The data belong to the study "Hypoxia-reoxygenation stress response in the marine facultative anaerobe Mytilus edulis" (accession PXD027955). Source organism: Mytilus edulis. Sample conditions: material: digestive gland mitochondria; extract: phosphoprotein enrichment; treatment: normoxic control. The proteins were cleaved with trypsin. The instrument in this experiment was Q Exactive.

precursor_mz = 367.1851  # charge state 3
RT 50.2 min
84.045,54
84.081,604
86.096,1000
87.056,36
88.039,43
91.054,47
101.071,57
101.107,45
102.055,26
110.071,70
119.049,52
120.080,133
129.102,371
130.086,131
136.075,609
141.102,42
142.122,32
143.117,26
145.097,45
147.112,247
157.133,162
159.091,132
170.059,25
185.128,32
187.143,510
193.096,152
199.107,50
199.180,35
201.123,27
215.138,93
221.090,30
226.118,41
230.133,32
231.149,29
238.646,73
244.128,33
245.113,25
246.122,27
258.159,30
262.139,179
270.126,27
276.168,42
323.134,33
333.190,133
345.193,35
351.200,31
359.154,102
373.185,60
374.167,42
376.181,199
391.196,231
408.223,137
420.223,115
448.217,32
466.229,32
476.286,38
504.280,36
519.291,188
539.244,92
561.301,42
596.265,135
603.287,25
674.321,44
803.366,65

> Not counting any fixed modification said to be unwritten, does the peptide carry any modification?
Modifications to report: none.

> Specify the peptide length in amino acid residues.
Residues: 9.

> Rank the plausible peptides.
KFDIGYNDK
Assignment confidence: secure
Lower-ranked matches: n/a

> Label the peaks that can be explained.
147.11 (y1), 262.14 (y2), 376.18 (y3), 539.24 (y4), 270.13 (y4^2+), 596.27 (y5), 276.17 (b2), 391.20 (b3), 504.28 (b4), 561.30 (b5), 129.10 (y1-H2O), 130.09 (y1-NH3), 244.13 (y2-H2O), 245.11 (y2-NH3), 359.15 (y3-NH3), 258.16 (b2-H2O), 373.19 (b3-H2O), 374.17 (b3-NH3), 101.11 (a1), 476.29 (a4), 193.10 (int GY-CO), 221.09 (int GY), 448.22 (int IGYN), 84.08 (Imm-K-NH3), 86.10 (Imm-L/I), 87.06 (Imm-N), 88.04 (Imm-D), 120.08 (Imm-F), 136.08 (Imm-Y)

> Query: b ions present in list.
b2, b3, b4 and b5.

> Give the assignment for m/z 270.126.
m/z 270.126: y4^2+, the last 4 residues (YNDK), charge 2+.

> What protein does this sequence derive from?
Transmembrane 9 superfamily member (MEDL_48624, A0A8S3TRA1), residues 153 to 161.